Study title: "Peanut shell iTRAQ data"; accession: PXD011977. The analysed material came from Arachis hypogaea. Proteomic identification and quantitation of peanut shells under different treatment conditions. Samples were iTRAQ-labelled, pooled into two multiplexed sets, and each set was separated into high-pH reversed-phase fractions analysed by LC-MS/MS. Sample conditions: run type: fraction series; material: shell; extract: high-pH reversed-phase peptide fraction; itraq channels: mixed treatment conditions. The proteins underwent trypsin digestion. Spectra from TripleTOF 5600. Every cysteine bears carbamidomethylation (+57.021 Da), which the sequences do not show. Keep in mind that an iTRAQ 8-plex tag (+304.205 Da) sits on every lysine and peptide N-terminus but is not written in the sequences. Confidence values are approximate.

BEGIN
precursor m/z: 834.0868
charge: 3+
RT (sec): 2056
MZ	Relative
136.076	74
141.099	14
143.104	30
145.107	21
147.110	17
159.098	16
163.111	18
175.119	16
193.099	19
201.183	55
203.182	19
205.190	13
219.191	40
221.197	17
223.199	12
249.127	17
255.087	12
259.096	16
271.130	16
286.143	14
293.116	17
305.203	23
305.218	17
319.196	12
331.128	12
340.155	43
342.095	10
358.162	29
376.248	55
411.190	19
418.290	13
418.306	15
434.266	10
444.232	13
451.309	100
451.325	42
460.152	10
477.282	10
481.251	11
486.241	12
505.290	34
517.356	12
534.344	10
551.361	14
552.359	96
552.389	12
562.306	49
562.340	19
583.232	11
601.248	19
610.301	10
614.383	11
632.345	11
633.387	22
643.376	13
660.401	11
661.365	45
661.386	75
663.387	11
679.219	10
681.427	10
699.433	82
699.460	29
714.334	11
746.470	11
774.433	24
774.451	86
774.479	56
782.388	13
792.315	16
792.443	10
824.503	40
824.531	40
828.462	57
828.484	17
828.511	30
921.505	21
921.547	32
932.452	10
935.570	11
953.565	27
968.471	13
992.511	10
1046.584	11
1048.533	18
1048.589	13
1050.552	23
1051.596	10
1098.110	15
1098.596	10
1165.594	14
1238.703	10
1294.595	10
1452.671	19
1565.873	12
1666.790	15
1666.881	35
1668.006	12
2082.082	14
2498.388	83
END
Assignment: AEGVLFEDDGDGYEFTK 99%
Modified residues: only the fixed ones
Calculated monoisotopic mass: 2499.2267 Da
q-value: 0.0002
Organism: Arachis hypogaea
Observed mass: 2499.239 Da
Order not shown by the fragments: E7-D8, D9-D11, G12-Y13
Labelled peaks:
* 451.33 = y(1)+
* 552.36 = y(2)+
* 699.43 = y(3)+
* 828.48 = y(4)+
* 376.25 = b(1)+
* 505.29 = b(2)+
* 562.31 = b(3)+
* 661.39 = b(4)+
* 774.48 = b(5)+
* 921.55 = b(6)+
* 1165.59 = b(8)+
* 1452.67 = b(11)+
* 681.43 = y(3)-H2O+
* 643.38 = b(4)-H2O+
* 633.39 = a(4)+
* 746.47 = a(5)+
* 136.08 = imm Y